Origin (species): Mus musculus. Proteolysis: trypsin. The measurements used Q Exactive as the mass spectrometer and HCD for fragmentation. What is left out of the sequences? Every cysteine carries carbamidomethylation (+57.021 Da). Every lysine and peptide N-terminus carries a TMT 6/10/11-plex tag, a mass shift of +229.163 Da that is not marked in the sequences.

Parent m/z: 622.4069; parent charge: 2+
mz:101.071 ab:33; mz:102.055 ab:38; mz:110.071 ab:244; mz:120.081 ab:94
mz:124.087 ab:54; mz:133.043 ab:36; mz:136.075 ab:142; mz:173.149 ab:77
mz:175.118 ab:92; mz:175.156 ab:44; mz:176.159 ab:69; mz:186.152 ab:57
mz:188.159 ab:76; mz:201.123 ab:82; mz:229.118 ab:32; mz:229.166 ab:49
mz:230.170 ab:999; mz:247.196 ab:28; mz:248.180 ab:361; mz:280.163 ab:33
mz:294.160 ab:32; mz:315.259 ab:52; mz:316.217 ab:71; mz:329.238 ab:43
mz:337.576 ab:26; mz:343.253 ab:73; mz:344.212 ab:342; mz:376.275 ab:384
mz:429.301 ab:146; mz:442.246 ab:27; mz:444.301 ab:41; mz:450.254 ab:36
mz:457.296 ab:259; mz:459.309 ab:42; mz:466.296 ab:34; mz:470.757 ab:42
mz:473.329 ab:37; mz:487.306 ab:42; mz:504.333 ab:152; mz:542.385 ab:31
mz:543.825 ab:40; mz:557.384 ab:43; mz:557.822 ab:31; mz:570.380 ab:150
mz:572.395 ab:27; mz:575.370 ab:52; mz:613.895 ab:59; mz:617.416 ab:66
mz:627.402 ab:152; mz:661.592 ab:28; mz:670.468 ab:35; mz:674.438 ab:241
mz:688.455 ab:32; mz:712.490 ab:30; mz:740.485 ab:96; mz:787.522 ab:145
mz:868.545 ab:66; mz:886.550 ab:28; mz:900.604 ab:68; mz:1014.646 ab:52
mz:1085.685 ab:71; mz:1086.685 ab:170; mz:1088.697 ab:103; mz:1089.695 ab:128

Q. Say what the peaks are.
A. 376.275 = y1 +K; 504.333 = y2 +Q; 617.416 = y3 +L; 674.438 = y4 +G; 787.522 = y5 +L; 900.604 = y6 +L; 344.212 = b1 +N; 457.296 = b2 +L; 570.380 = b3 +L; 627.402 = b4 +G; 740.485 = b5 +L; 868.545 = b6 +Q; 487.306 = y2-17; 316.217 = a1; 429.301 = a2; 542.385 = a3; 712.490 = a5; 613.895 = precursor-17(2+); 101.071 = imm(Q); 230.170 = cleaved tag

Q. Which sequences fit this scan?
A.
#1 NLLGLQK: 99%

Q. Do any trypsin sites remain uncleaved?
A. Zero.

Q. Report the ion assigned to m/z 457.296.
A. m/z 457.296 represents b2, namely the first 2 residues (NL), charge 1+.

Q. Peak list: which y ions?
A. y1, y2, y3, y4, y5 and y6.

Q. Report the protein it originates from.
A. Sodium-independent sulfate anion transporter (Slc26a11, Q80ZD3), residues 155 to 161.